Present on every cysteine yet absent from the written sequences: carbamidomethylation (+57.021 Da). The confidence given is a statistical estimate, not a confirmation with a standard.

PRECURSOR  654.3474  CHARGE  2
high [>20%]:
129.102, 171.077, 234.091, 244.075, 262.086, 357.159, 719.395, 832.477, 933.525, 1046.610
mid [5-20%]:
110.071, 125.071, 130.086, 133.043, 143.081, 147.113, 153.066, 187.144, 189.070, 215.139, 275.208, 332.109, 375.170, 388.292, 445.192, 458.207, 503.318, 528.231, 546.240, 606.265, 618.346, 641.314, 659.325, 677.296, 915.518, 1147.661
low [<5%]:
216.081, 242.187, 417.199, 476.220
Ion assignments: 147.11: y1, 275.21: y2, 388.29: y3, 503.32: y4, 618.35: y5, 719.40: y6, 832.48: y7, 933.53: y8, 1046.61: y9, 1147.66: y10, 262.09: b2, 375.17: b3, 476.22: b4, 129.10: y1-H2O, 130.09: y1-NH3, 915.52: y8-H2O, 244.08: b2-H2O, 357.16: b3-H2O, 458.21: b4-H2O, 133.04: a1, 234.09: a2, 187.14: internal-TI-CO, 215.14: internal-TI, 242.19: internal-LK, 332.11: internal-TDD, 445.19: internal-LTDD
Candidate: CTITLTDDLKK (0.99)
Mods: only the fixed ones | Formula: C55H98N14O20S | Calculated mass: 1306.6803 Da | Backbone bonds with an ion: 10 of 10 | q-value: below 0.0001 | Measured neutral mass: 1306.680 Da | Stretches of unproven order: none

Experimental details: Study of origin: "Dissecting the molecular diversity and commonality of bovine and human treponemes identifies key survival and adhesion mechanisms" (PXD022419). Recorded for this sample: organism: Treponema phagedenis; material: cell pellet. The digestion used trypsin. The peptides were measured on Q Exactive.